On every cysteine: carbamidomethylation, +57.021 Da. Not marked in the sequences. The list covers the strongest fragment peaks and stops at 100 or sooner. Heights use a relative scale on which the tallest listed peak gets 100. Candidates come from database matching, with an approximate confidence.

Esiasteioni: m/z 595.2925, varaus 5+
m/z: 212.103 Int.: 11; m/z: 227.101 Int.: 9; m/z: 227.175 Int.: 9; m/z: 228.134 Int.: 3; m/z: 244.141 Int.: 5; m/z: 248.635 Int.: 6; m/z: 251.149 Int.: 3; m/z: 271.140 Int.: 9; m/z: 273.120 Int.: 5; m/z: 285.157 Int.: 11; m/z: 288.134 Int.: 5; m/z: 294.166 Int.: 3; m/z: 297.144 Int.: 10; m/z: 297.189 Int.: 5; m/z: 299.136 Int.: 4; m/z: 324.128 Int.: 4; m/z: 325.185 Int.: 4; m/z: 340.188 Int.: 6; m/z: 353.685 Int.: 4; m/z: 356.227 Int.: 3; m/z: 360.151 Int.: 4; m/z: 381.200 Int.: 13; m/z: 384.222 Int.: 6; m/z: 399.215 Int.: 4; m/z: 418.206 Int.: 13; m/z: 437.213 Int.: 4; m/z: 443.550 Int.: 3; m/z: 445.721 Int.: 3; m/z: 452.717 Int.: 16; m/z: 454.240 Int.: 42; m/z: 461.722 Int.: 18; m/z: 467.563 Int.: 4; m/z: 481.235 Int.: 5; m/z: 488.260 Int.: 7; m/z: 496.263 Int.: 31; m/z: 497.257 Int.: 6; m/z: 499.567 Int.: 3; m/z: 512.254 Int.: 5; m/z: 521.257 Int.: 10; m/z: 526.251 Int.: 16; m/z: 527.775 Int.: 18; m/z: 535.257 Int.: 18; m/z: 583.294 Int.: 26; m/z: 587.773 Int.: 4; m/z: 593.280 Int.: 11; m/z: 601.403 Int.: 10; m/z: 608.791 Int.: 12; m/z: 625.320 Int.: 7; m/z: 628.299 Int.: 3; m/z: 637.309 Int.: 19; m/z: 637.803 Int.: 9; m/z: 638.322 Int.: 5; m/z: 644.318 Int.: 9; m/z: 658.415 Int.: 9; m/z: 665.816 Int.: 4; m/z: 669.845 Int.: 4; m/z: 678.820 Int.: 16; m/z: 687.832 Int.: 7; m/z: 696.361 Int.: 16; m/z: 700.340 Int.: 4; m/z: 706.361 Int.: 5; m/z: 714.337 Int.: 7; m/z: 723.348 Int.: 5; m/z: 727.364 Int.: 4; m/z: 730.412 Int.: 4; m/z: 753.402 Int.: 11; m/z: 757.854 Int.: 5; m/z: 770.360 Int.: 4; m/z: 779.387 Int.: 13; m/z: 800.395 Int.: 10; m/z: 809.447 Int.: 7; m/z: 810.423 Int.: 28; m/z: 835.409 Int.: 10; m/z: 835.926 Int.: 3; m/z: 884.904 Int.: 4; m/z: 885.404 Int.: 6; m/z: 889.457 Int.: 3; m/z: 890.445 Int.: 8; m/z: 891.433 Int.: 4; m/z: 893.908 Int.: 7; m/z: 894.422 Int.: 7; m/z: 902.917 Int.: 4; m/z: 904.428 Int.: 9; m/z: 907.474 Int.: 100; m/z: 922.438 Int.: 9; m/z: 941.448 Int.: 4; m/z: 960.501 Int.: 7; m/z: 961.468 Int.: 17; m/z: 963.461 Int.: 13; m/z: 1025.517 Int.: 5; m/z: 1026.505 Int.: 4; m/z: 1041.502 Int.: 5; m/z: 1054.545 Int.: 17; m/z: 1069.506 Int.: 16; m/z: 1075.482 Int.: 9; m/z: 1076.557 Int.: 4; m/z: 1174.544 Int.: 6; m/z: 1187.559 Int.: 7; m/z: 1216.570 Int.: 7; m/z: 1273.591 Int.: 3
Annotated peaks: 399.215 is y3 +SHR | 496.263 is y4 +P | 248.635 is y4²⁺ | 583.294 is y5 +S | 753.402 is y7 +GL | 810.423 is y8 +G | 907.474 is y9 +P | 454.240 is y9²⁺ | 1054.545 is y10 +F | 527.775 is y10²⁺ | 669.845 is y13²⁺ +GNI | 1025.517 is y20²⁺ | 244.141 is b2 +SR | 381.200 is b3 +H | 593.280 is b5 +PD | 297.144 is b5²⁺ | 706.361 is b6 +L | 353.685 is b6²⁺ | 835.409 is b7 +E | 418.206 is b7²⁺ | 922.438 is b8 +S | 461.722 is b8²⁺ | 1069.506 is b9 +F | 535.257 is b9²⁺ | 1216.570 is b10 +F | 608.791 is b10²⁺ | 1273.591 is b11 +G | 637.309 is b11²⁺ | 687.832 is b12²⁺ +T | 723.348 is b13²⁺ +A | 902.917 is b17²⁺ | 294.166 is y2-H2O | 889.457 is y9-H2O | 890.445 is y9-NH3 | 288.134 is b5-H2O²⁺ | 904.428 is b8-H2O | 452.717 is b8-H2O²⁺ | 526.251 is b9-H2O²⁺ | 628.299 is b11-H2O²⁺ | 678.820 is b12-H2O²⁺ | 714.337 is b13-H2O²⁺ | 757.854 is b14-H2O²⁺ | 893.908 is b17-H2O²⁺ | 212.103 is internal PGG | 228.134 is internal NI | 273.120 is internal TGN | 285.157 is internal GNI | 325.185 is internal PGGL | 360.151 is internal STGN
Hits: {"SRHPDLESFFGTASTGNIFPGGLSPSHR selected as M+1": "85%"}
Mods: none
Formula: C131H195N39O41
Monoisotopic mass: 2970.4373 Da
Cleavages seen: 20 of 27
Neutral mass: 2971.426 Da (M+1 peak)
Residues the ladder does not order: S1-R2, P4-D5, S14-T15, G16-N17, G22-L23, S26-R28

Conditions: The biological material was derived from Ursus arctos arctos. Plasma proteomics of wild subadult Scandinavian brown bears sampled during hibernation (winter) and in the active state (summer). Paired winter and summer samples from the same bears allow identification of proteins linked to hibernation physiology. Conditions of this sample: material: blood plasma (EDTA); extract: 50K MWCO filter permeate. Digestion was done with trypsin. For these measurements the instrument was Q Exactive HF and fragmentation was done by HCD.